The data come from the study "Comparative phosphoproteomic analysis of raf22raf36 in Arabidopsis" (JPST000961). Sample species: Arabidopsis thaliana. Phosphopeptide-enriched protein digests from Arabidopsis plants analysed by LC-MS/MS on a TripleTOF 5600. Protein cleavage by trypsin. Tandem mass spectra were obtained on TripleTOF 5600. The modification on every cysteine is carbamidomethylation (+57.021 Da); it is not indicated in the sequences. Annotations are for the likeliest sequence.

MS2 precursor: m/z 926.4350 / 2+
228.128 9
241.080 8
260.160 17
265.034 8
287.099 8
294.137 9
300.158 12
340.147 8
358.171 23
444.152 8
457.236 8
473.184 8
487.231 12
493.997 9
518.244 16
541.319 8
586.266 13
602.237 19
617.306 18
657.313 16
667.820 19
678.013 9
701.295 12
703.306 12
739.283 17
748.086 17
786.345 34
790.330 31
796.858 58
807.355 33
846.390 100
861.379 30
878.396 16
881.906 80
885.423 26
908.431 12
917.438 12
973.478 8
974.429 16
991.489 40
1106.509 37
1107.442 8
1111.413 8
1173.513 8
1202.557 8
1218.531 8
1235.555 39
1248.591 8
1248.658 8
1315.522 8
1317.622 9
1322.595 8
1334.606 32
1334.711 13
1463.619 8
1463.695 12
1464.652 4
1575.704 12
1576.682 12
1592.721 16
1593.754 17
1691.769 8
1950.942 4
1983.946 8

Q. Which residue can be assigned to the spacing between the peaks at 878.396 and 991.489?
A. gap=113.093; residue=leucine or isoleucine (L/I); residue mass=113.084

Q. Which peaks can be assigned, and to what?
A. 260.160 -> y3; 473.184 -> int DEVE; 518.244 -> y5; 617.306 -> y6; 790.330 -> b7-NH3; 807.355 -> b7; 861.379 -> y8; 878.396 -> b8; 917.438 -> parent-H2O^2; 973.478 -> b9-H2O; 991.489 -> b9; 1106.509 -> b10; 1218.531 -> b11-NH3; 1235.555 -> b11; 1317.622 -> b12-NH3; 1322.595 -> y12; 1334.606 -> b12; 1575.704 -> b14-NH3; 1592.721 -> b14; 1691.769 -> b15

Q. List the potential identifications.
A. NISTNNYALDEVEEVAA
Reliability: very strong
Next best: n/a

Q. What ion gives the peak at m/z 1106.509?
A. m/z 1106.509 is b10: the first 10 residues (NISTNNYALD), charge 1+.

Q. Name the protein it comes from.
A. Photosystem I reaction center subunit IV A, chloroplastic (PSAE1, Q9S831), residues 127 to 143; the same sequence is also encoded elsewhere (other genes: 3).

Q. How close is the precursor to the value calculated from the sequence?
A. m/z (calc) = 926.4340; error = +1.1 ppm.

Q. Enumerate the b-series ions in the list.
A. b7, b8, b9, b10, b11, b12, b14 and b15.